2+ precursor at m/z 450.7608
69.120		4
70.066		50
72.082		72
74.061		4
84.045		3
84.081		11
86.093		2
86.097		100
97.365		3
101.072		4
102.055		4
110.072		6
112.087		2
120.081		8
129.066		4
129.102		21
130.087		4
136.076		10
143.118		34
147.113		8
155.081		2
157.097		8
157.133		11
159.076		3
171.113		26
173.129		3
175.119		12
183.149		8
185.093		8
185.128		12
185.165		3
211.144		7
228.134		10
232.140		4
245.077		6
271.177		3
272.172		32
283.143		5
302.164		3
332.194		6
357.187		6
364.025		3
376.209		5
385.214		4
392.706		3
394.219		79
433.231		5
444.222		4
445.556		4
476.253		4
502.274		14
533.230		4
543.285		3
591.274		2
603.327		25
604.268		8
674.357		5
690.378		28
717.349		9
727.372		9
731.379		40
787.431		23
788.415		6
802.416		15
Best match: IPSTGLGGAK
Confidence: probable
Modified residues: none
Chemical formula: C39H69N11O13
Monoisotopic mass: 899.5076 Da
Error: -0.6 ppm
Intensity explained: 44%
Cleavages seen: 4 of 9
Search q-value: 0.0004
Protein: Translocation and assembly module TamB C-terminal domain-containing protein (Pden_2678, A1B5H1)
Precursor neutral mass: 899.507 Da
Interpreted peaks: 70.066: imm. P; 74.061: imm. T; 84.081: imm. K-17; 86.097: imm. L/I; 129.102: y1-18; 130.087: y1-17; 147.113: y1; 183.149: a2; 211.144: b2; 228.134: internal-GLG; 332.194: y4; 385.214: y9-18^2+; 394.219: y9^2+; 690.378: y8; 787.431: y9

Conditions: Source organism: Paracoccus denitrificans SD1. Sample conditions: material: cells. Protease for the digest: trypsin. Acquisition: HCD on Orbitrap Exploris 480.